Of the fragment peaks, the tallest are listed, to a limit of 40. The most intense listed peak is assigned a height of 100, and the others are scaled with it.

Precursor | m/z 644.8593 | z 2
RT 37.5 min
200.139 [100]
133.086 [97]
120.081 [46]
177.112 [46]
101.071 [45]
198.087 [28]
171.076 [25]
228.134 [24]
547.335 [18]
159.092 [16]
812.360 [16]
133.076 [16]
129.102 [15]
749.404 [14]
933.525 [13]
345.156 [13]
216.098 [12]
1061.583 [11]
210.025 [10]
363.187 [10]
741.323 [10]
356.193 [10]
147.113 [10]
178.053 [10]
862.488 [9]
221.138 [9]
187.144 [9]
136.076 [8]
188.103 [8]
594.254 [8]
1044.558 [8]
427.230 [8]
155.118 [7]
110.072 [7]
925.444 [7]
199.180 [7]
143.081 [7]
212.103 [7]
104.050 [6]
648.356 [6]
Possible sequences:
  [+57.0215]-GLQALTTALSEK (0.60)
Fragment ions:
| m/z | ion |
|---|---|
| 101.07 | imm(Q) |
| 129.10 | y1-H2O |
| 147.11 | y1 |
| 200.14 | a2 |
| 228.13 | b2 |
| 356.19 | b3 |
| 363.19 | y3 |
| 427.23 | b4 |
| 648.36 | y6 |
| 749.40 | y7 |
| 862.49 | y8 |
| 933.53 | y9 |
| 1044.56 | y10-NH3 |
| 1061.58 | y10 |

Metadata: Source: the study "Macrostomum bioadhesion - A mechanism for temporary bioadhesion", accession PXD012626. The sample derives from Macrostomum lignano. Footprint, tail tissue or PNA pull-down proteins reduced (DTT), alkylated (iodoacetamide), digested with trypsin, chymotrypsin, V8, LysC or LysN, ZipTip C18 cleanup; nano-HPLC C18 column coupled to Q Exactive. Protease: trypsin. Precursors were fragmented using HCD; instrument: Q Exactive.